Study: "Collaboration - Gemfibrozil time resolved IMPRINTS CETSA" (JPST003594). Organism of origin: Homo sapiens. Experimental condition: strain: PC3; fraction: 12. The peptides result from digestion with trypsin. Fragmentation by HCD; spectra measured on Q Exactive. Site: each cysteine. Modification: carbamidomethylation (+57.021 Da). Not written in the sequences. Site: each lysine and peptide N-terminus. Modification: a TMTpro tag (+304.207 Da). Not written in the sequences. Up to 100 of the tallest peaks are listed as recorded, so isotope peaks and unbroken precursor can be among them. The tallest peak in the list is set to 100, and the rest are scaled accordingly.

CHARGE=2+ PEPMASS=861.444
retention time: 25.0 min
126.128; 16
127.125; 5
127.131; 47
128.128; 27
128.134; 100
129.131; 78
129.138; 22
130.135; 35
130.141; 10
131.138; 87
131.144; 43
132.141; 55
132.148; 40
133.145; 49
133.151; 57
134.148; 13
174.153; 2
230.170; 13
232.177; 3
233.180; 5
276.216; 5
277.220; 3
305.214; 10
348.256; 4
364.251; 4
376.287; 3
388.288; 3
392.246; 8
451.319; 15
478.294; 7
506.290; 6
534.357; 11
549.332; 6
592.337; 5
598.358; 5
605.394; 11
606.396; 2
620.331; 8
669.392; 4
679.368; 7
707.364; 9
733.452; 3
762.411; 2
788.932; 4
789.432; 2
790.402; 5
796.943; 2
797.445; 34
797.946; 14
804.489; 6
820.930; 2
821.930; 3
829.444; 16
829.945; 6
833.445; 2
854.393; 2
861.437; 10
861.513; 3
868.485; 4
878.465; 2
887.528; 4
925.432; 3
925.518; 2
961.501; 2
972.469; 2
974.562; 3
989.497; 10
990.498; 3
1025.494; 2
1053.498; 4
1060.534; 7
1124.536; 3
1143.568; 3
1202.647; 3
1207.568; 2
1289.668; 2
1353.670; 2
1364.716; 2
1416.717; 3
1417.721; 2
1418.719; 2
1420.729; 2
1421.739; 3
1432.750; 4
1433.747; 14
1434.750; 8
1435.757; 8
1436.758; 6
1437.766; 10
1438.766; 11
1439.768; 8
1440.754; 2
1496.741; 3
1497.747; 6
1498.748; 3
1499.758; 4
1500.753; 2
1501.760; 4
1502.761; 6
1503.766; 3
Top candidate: SNNSM[Oxidation]AQAM[Oxidation]K 0.99
Elemental formula: C57[13C]14H122N16[15N]4O24S2
Intensity explained: 80%
Protein: Charged multivesicular body protein 2a (CHMP2A, O43633)
Matched peaks:
reporter 126.128
reporter 127.125
reporter 127.131
reporter 128.128
reporter 128.134
reporter 129.131
reporter 129.138
reporter 130.135
reporter 130.141
reporter 131.138
reporter 131.144
reporter 132.141
reporter 132.148
reporter 133.145
reporter 133.151
reporter 134.148
whole tag 305.214
a1 364.251
b1 392.246
y1 451.319
a2 478.294
b2 506.290
y2-CH4SO 534.357
a3 592.337
y2 598.358
y3-CH4SO 605.394
y3-CH4SO isotope 606.396
b3 620.331
y3 669.392
a4 679.368
b4 707.364
y4-CH4SO 733.452
b5-CH4SO 790.402
y4 797.445
y5-CH4SO 804.489
p-CH4SO++ 829.444
p-CH4SO++ isotope 829.945
b5 854.393
p++ 861.437
y5 868.485
b6 925.432
b7-CH4SO 989.497
b7-CH4SO isotope 990.498
a7 1025.494
b7 1053.498
b8-CH4SO 1060.534
b8 1124.536
b9-CH4SO 1207.568